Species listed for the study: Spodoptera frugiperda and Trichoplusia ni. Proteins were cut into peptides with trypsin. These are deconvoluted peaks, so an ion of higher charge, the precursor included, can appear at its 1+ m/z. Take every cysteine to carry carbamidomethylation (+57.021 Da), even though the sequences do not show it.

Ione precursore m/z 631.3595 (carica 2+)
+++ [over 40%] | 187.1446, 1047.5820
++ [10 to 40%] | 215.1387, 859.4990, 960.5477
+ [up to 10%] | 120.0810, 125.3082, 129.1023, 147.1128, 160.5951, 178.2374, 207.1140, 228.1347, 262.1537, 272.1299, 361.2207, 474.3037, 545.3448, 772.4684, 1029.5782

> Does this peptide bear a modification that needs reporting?
Modifications to report: none.

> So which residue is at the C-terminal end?
Arginine (R).

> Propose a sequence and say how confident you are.
TISTSNLALVSR (99%)

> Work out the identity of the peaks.
262.1537 [y2], 361.2207 [y3], 474.3037 [y4], 545.3448 [y5], 772.4684 [y7], 859.4990 [y8], 960.5477 [y9], 1047.5820 [y10], 215.1387 [b2], 1029.5782 [y10-H2O], 187.1446 [a2], 228.1347 [internal NL]

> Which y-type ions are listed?
y2, y3, y4, y5, y7, y8, y9 and y10.

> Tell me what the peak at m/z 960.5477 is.
The ion observed at m/z 960.5477 is y9. It represents the last 9 residues (TSNLALVSR), charge 1+.